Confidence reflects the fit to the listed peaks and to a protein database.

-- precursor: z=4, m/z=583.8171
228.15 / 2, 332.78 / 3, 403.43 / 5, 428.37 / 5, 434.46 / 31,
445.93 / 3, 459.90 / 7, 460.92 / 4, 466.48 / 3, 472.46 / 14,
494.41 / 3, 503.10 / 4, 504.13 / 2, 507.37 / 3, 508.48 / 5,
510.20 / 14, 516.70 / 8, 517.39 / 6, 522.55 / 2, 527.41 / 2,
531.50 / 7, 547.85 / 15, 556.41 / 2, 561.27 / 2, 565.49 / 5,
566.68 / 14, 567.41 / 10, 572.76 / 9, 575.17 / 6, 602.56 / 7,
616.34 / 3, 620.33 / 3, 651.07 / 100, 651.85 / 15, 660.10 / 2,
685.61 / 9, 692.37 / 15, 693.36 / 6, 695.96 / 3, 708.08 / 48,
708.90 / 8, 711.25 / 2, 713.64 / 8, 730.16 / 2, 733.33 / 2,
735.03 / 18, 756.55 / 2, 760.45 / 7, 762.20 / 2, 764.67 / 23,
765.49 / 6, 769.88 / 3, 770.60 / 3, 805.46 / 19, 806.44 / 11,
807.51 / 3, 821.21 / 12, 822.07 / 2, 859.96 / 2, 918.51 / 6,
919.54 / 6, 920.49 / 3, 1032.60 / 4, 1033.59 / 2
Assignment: GKFDMIIINPAAYTHTSIAIR - very high, 99%
Elemental formula: C106H170N28O29S
Theoretical neutral mass: 2331.2409 Da
Mass error: -0.7 ppm
Matched intensity: 62%
Cleavages seen: 6 of 20
Neutral mass: 2331.239 Da
Identified fragments: y12(2+) at 651.07; y13(2+) at 708.08; y12(3+) at 434.46; y14(2+) at 764.67; b7 at 805.46; y15(3+) at 547.85; b6 at 692.37; y10(2+) at 566.68; y4 or y13(3+) at 472.46; y14(3+) at 510.20; y15(2+) at 821.21; b7 13C at 806.44; y11(2+) at 602.56; b8 at 918.51; b6 13C at 693.36; b10(2+) at 565.49; b9 at 1032.60; b5-18 at 561.27; b9 13C at 1033.59

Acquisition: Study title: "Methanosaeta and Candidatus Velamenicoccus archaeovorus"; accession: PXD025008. Experimental condition: run type: fraction series; organism: Methanosaeta and Candidatus Velamenicoccus archaeovorus (enrichment culture); material: cells; medium: methanogenic medium with limonene as carbon source; fraction: gel slice 10. Digestion protease: trypsin. Instrument: LTQ Orbitrap Velos, CID. Fragments were measured at unit resolution, so match them within 0.5 m/z.